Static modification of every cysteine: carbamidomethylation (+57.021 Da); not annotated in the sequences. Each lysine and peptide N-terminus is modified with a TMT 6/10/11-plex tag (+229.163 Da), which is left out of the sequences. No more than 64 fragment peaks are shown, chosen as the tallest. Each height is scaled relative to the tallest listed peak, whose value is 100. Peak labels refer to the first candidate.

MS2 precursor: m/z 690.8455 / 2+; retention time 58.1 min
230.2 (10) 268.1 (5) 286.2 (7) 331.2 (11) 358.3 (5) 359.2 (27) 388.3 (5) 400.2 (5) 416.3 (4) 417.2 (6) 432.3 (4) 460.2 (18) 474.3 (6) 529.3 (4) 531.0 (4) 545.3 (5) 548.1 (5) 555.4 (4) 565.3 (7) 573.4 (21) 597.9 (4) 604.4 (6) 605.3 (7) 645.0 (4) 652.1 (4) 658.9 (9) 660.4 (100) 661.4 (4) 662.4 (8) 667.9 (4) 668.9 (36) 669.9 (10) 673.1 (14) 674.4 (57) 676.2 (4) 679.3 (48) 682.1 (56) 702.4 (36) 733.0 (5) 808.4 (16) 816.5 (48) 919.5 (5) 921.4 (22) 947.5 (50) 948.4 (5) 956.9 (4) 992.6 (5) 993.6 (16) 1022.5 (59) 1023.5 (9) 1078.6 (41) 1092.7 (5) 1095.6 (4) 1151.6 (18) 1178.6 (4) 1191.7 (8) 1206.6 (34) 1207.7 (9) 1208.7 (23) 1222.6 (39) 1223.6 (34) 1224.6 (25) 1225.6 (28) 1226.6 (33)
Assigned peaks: 286.2 [y2-NH3], 331.2 [a1], 359.2 [b1], 416.3 [y3-H2O], 417.2 [y3-NH3], 432.3 [a2], 460.2 [b2], 545.3 [a3], 555.4 [b3-H2O], 565.3 [y4], 573.4 [b3], 662.4 [y5-NH3], 679.3 [y5], 682.1 [precursor-H2O²⁺], 702.4 [b4], 808.4 [y6], 816.5 [b5], 919.5 [a6], 921.4 [y7], 947.5 [b6], 948.4 [b6 M+1], 1022.5 [y8], 1023.5 [y8 M+1], 1078.6 [b7], 1178.6 [a8], 1206.6 [b8], 1207.7 [b8 M+1]
Candidates:
1. ETLENMMQR - 99%
Modified residues: only the fixed ones
Error: +1.8 ppm
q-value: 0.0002
Protein's organism: Homo sapiens
Measured neutral mass: 1379.676 Da

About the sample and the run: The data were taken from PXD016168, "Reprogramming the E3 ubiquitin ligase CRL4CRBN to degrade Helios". The analysed material came from Homo sapiens. Protein cleavage by trypsin. Run on Orbitrap Fusion Lumos, fragmented with CID. Fragment m/z values are accurate only to about 0.5.